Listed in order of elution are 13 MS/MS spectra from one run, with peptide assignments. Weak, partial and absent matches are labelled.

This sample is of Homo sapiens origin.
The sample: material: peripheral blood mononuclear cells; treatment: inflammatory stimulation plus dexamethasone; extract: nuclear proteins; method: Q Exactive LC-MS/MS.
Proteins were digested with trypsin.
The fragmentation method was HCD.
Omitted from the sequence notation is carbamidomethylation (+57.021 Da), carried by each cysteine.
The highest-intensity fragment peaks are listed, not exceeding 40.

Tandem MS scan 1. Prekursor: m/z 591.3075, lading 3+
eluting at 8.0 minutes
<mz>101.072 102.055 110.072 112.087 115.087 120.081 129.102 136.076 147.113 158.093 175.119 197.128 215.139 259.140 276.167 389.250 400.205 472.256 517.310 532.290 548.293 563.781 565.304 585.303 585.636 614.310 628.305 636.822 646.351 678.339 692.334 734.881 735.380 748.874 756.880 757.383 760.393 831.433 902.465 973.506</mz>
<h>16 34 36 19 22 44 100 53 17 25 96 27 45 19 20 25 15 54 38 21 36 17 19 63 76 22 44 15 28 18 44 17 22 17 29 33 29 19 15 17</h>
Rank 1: ELDRERAAANEQLTR
Chance of being right: 99%
Ions assigned:
mz,ion
101.072,imm(Q)
102.055,a1
112.087,imm(R-NH3)
158.093,y1-NH3
175.119,y1
215.139,a2
259.140,y2-NH3
276.167,y2
389.250,y3
400.205,b6^2
472.256,y12^3
517.310,y4
548.293,y14^3
563.781,b10^2
565.304,y10^2
585.303,parent-H2O^3
585.636,parent-NH3^3
628.305,b11^2
646.351,y5
692.334,b12^2
748.874,b13^2
756.880,y13-NH3^2
757.383,y13-NH3^2 13C
760.393,y6
831.433,y7
902.465,y8
973.506,y9

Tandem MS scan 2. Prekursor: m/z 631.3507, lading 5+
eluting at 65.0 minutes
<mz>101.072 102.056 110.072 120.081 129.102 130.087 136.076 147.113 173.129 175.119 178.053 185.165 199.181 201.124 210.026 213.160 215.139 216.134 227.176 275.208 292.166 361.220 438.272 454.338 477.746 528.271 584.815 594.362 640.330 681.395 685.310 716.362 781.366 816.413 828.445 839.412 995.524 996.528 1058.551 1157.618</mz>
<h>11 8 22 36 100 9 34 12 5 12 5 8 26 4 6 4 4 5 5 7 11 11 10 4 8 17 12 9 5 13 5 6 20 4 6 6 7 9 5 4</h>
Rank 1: LIKVHLDKAQQNNVEHKVETFSGVYKK
Chance of being right: 90%
Ions assigned:
mz,ion
101.072,imm(Q)
102.056,imm(E)
110.072,imm(H)
120.081,imm(F)
129.102,y1-H2O
130.087,y1-NH3
136.076,imm(Y)
147.113,y1
199.181,a2
227.176,b2
275.208,y2
292.166,int YK
438.272,y3
454.338,b4
594.362,y5
681.395,y6
1058.551,y9
1157.618,y10

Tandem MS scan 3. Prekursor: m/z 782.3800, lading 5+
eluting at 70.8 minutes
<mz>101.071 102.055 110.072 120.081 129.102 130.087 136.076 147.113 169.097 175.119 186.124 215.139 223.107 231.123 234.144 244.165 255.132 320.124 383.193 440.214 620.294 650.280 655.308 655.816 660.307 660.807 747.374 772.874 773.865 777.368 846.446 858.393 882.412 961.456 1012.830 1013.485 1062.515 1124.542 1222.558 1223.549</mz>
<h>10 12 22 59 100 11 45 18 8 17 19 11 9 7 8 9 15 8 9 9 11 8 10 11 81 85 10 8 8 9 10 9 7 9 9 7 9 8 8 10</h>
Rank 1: GKMSSYAFFVQTCREEHKKKHPDASVNFSEFSK selected as M+1
Chance of being right: 60%
Ions assigned:
mz,ion
101.071,imm(Q)
102.055,imm(E)
110.072,imm(H)
120.081,imm(F)
129.102,y1-H2O
130.087,y1-NH3
136.076,imm(Y)
147.113,y1
169.097,b2-NH3
186.124,b2
234.144,y2
655.308,y12-H2O^2
858.393,y7

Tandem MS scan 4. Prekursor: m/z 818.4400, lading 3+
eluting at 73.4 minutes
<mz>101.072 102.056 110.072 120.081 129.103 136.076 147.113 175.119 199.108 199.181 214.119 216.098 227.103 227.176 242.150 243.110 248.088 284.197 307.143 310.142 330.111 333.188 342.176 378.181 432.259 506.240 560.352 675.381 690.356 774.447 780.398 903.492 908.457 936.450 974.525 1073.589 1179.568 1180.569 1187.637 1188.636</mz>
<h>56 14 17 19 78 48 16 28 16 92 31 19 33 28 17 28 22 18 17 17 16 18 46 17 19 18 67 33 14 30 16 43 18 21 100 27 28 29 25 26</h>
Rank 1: IIGAKDHASIQMNVAEVDKVTGR selected as M+1
Chance of being right: 90%
Ions assigned:
mz,ion
101.072,imm(Q)
102.056,imm(E)
110.072,imm(H)
175.119,y1
199.181,a2
214.119,int NV
227.176,b2
242.150,int IQ
284.197,b3
333.188,y3
432.259,y4
560.352,y5
675.381,y6
690.356,b13^2
774.447,y7
903.492,y8
974.525,y9
1073.589,y10
1187.637,y11
1188.636,y11 13C

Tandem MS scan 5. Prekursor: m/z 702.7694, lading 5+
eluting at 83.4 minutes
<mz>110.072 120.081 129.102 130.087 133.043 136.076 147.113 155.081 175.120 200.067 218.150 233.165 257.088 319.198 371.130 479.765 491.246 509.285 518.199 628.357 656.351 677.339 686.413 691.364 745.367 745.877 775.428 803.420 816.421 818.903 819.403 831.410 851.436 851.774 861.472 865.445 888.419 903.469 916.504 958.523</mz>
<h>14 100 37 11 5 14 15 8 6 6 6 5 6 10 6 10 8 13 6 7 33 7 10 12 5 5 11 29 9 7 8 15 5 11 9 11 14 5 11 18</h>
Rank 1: RPPSAFFLFCSEHRPKIKSEHPGLSIGDTAK
Chance of being right: 90%
Ions assigned:
mz,ion
110.072,imm(H)
120.081,imm(F)
129.102,y1-H2O
130.087,y1-NH3
133.043,imm(C(cam))
147.113,y1
155.081,int PG
218.150,y2
319.198,y3
479.765,y10^2
491.246,y5
509.285,b5
628.357,a6
656.351,b6
691.364,y7
775.428,a7
803.420,b7
816.421,y22^3
851.436,b21^3
851.774,b21^3 13C
861.472,y9
865.445,y23^3
916.504,b8
958.523,y10

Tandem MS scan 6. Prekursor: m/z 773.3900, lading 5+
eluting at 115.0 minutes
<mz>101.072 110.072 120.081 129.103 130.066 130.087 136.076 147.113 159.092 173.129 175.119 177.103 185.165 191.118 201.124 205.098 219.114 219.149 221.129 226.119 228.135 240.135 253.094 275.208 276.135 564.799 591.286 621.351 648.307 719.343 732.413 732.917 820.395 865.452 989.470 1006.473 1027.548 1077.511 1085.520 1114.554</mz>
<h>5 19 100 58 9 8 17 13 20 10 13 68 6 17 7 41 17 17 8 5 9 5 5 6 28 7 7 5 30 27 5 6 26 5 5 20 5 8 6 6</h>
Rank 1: GFAFVTFDDHDTVDKIVVQKYHTINGHNCEVKK selected as M+1
Chance of being right: 60%
Ions assigned:
mz,ion
101.072,imm(Q)
110.072,imm(H)
120.081,imm(F)
129.103,y1-H2O
130.087,y1-NH3
136.076,imm(Y)
147.113,y1
173.129,int VT-CO
177.103,a2
191.118,int FA-CO
201.124,int VT
205.098,b2
219.114,int FA
228.135,int VQ
253.094,int DH
275.208,y2
276.135,b3
591.286,y10-NH3^2
1085.520,y9

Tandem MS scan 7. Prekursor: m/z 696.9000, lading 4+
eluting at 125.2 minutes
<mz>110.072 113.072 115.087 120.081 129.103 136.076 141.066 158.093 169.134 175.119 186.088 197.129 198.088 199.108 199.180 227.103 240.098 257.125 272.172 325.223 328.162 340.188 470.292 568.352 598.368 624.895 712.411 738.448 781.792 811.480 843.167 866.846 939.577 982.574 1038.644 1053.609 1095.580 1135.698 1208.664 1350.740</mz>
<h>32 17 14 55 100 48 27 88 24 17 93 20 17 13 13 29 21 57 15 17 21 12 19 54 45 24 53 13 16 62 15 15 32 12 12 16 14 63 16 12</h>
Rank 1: NAAALSQ[Deamidated]ALRLEAPELPVKVNPTKPR
Chance of being right: 65%
Next best: NAAALSQALRLEAPELPVKVNPTKPR selected as M+1, probability 25%
Ions assigned (first sequence):
mz,ion
158.093,a2
169.134,int PV-CO
175.119,y1
186.088,b2
197.129,int PV
199.108,int PT
227.103,int PE
240.098,b3-NH3
257.125,b3
272.172,y2
325.223,int PVK
328.162,b4
340.188,int PEL
470.292,y8^2
568.352,y10^2
598.368,y5
624.895,y11^2
712.411,y6
811.480,y7
939.577,y8
1038.644,y9
1135.698,y10

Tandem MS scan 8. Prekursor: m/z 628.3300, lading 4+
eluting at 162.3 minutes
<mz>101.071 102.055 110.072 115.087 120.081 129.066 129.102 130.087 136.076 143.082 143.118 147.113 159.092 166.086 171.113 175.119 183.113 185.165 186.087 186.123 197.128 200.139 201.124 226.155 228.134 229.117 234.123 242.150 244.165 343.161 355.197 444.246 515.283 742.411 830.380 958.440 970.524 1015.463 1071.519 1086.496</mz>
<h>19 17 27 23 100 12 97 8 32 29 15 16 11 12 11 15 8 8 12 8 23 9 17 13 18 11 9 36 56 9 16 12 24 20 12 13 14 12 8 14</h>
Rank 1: AAVAGEDGRMIAGQ[Deamidated]VLDINLAAEPK
Chance of being right: 60%
Next best: AAVAGEDGRMIAGQVLDINLAAEPK selected as M+1, probability 25%
Ions assigned (first sequence):
mz,ion
102.055,imm(E)
115.087,a2
129.102,y1-H2O
130.087,y1-NH3
143.082,b2
147.113,y1
226.155,y2-H2O
228.134,int VAG
242.150,b3
244.165,y2
343.161,int DIN
355.197,y3-H2O
444.246,y4
515.283,y5
742.411,y7
958.440,b10
970.524,y9
1071.519,b11

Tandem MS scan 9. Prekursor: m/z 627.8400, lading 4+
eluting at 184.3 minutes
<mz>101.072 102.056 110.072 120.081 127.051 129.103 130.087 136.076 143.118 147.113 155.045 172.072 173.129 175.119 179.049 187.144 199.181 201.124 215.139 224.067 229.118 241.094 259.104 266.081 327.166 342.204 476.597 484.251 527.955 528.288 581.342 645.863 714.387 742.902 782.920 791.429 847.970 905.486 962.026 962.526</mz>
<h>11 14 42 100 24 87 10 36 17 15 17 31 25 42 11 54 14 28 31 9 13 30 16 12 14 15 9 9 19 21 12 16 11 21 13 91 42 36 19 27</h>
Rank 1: GNSLTLIDLPGHESLRLQFLER
Chance of being right: 90%
Ions assigned:
mz,ion
101.072,imm(Q)
102.056,imm(E)
110.072,imm(H)
120.081,imm(F)
155.045,b2-NH3
172.072,b2
173.129,int SL-CO
175.119,y1
187.144,int LT-CO
201.124,int SL
215.139,int LT
229.118,int ID
241.094,b3-H2O
259.104,b3
342.204,int LID
476.597,y11^3
527.955,y13^3
528.288,y13^3 13C
581.342,y9^2
645.863,y10^2
714.387,y11^2
742.902,y12^2
782.920,y13-NH3^2
791.429,y13^2
847.970,y14^2
905.486,y15^2
962.026,y16^2
962.526,y16^2 13C

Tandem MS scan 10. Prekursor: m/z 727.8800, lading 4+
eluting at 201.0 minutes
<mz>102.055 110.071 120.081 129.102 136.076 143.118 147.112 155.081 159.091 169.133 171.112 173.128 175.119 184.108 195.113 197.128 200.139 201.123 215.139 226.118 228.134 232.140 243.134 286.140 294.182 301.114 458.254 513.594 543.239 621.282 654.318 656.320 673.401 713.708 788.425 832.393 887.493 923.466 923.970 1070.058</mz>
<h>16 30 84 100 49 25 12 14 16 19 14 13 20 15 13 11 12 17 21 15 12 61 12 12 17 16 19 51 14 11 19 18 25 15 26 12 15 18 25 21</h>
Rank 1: IEDANLIPPVPDDKFQDLVDAVRAEK selected as M+1
Chance of being right: 65%
Next best: IEDANLIPPVPDDKFQ[Deamidated]DLVDAVRAEK, probability 15%; IEDAN[Deamidated]LIPPVPDDKFQDLVDAVRAEK, probability 10%
Ions assigned (first sequence):
mz,ion
102.055,imm(E)
120.081,imm(F)
129.102,y1-H2O
147.112,y1
215.139,a2
243.134,b2
286.140,int VDA
294.182,int PPV
301.114,int DAN
543.239,b5
656.320,b6
673.401,y6
713.708,y19^3
788.425,y7
887.493,y8
923.466,y16^2
923.970,y16^2 13C
1070.058,y19^2

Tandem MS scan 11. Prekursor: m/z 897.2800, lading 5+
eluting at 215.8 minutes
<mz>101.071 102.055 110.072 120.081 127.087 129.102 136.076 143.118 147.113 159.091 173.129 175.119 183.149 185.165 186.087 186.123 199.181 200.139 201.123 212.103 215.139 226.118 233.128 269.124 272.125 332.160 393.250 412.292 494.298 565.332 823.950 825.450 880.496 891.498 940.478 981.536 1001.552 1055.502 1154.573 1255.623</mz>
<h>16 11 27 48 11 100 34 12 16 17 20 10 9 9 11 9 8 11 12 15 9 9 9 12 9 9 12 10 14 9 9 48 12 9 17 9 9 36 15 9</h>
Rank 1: KAVLFCLSEDKKNIILEEGKEILVGDVGQTVDDPYATFVK selected as M+1
Chance of being right: 90%
Ions assigned:
mz,ion
101.071,imm(Q)
102.055,imm(E)
120.081,imm(F)
129.102,y1-H2O
136.076,imm(Y)
147.113,y1
173.129,int LS-CO
186.087,int GQ
186.123,int GK
200.139,b2
201.123,int LS
272.125,int VGD
332.160,int PYA
393.250,y3
412.292,b4
494.298,y4
565.332,y5
823.950,b14^2
825.450,y7
880.496,b15^2
940.478,y8
981.536,b26^3
1001.552,b17^2
1055.502,y9
1154.573,y10
1255.623,y11

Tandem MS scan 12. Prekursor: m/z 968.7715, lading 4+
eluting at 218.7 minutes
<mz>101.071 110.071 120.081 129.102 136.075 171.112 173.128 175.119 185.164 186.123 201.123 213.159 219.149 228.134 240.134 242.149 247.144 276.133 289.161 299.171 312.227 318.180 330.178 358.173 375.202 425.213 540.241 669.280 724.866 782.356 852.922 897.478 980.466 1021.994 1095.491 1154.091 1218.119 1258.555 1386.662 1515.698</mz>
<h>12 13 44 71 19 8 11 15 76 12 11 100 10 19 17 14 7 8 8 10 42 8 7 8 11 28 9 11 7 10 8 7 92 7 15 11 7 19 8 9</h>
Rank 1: LVVLGSGGVGKSALTVQFVQGIFVEKYDPTIEDSYR
Chance of being right: 90%
Ions assigned:
mz,ion
101.071,imm(Q)
120.081,imm(F)
136.075,imm(Y)
171.112,int LG
173.128,int TV-CO
175.119,y1
185.164,a2
186.123,int GK
201.123,int TV
213.159,b2
219.149,int FV-CO
228.134,int VQ
247.144,int FV
276.133,int QF
299.171,int QGI
312.227,b3
318.180,int GIF
375.202,int VQF
425.213,y3
540.241,y4
669.280,y5
980.466,y8
1021.994,y17-NH3^2
1095.491,y9
1258.555,y10
1386.662,y11
1515.698,y12

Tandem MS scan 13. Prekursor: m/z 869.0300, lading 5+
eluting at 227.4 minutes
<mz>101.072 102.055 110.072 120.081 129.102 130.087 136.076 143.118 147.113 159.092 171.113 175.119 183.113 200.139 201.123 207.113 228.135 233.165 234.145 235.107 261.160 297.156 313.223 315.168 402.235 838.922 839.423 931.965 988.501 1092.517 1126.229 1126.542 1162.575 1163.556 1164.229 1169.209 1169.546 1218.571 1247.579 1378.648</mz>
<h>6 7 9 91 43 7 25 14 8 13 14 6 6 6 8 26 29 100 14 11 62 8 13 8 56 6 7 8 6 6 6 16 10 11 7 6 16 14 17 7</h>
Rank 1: LFIGGLSFETTEESLRNYYEQWGKLTDCVVMRDPASK selected as M+1
Chance of being right: 90%
Ions assigned:
mz,ion
101.072,imm(Q)
102.055,imm(E)
120.081,imm(F)
129.102,y1-H2O
130.087,y1-NH3
136.076,imm(Y)
143.118,int IG-CO
147.113,y1
159.092,imm(W)
171.113,int IG
183.113,int LS-H2O
201.123,int LS
207.113,int SF-CO
228.135,int IGG
233.165,a2
234.145,y2
235.107,int SF
261.160,b2
315.168,int GGLS
402.235,y4
838.922,y15^2
839.423,y15^2 13C
931.965,y16^2
1092.517,y27^3
1162.575,y10
1169.209,y29^3
1169.546,y29^3 13C
1378.648,y12